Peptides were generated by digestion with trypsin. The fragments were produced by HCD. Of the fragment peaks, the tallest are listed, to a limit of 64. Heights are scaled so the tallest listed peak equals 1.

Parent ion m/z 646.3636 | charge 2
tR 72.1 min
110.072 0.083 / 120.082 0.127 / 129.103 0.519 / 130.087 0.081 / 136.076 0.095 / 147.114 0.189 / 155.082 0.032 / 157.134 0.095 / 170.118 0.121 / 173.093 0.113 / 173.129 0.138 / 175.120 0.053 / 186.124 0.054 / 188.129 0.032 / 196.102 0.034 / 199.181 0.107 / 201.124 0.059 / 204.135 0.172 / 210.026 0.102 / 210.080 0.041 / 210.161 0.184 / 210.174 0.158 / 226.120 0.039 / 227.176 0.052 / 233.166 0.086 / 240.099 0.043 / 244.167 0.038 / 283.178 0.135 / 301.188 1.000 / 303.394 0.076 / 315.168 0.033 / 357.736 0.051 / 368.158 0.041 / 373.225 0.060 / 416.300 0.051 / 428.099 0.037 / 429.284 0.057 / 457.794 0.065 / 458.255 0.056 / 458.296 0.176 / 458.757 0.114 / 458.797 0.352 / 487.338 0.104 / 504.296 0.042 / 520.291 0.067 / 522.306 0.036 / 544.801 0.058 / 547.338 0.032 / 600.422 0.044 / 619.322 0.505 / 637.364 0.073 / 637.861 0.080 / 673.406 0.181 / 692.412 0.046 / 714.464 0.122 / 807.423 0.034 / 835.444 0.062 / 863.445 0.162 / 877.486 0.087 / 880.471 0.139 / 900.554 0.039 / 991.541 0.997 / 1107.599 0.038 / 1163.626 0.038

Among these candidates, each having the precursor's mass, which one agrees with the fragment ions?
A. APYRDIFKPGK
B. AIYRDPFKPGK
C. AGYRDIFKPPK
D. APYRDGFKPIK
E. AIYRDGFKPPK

Which one? B, AIYRDPFKPGK.

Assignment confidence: 99%
Marked peaks:
immonium F 120.082
y1-18 129.103
y1-17 130.087
immonium Y 136.076
y1 147.114
internal PG 155.082
a2 157.134
y2-18 186.124
y2 204.135
y3-18 283.178
y3 301.188
internal PFK 373.225
y4 429.284
b4 504.296
b9^2 544.801
b5 619.322
parent-18^2 637.364
parent-18^2 isotope 637.861
y6 673.406
b7 863.445
b8 991.541
y9 1107.599